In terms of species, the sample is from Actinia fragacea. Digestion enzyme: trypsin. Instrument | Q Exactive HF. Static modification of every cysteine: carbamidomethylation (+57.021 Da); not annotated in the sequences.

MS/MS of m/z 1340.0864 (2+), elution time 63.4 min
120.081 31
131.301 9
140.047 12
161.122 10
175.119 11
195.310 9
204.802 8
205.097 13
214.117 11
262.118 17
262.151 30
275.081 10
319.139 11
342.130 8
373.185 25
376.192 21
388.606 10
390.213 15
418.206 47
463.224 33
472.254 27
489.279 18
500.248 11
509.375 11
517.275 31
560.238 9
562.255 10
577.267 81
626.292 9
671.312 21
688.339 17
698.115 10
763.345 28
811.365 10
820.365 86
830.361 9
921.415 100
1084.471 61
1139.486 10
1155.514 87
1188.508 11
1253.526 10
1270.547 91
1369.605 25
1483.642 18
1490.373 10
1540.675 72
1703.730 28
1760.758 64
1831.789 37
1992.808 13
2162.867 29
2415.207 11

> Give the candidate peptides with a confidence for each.
  VGFNVGNCAGYGNVDAYTGWNSNSR | 0.99

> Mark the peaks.
921.415: y8 | 1270.547: y11 | 1155.514: y10 | 820.365: y7 | 577.267: y5 | 1540.675: y14 | 1760.758: y16 | 1084.471: y9 | 418.206: b4 | 1831.789: y17 | 463.224: y4 | 120.081: immonium F | 517.275: b5 | 262.151: y2 | 2162.867: y20 | 1703.730: y15 | 763.345: y6 | 1369.605: y12 | 376.192: y3 | 671.312: b7-NH3 | 1483.642: y13 | 489.279: a5 | 688.339: b7 | 262.118: internal FN | 390.213: a4 | 205.097: internal GF | 319.139: internal GFN | 214.117: internal NV | 175.119: y1 | 500.248: b5-NH3 | 1188.508: y22 2+ | 275.081: internal NC | 1139.486: b11 | 1253.526: y11-NH3 | 560.238: y5-NH3 | 830.361: b8-H2O

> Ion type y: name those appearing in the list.
y1, y2, y3, y4, y5, y6, y7, y8, y9, y10, y11, y12, y13, y14, y15, y16, y17, y20 and y22.

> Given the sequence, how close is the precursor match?
A theoretical m/z of 1340.0857 puts the error at +0.5 ppm.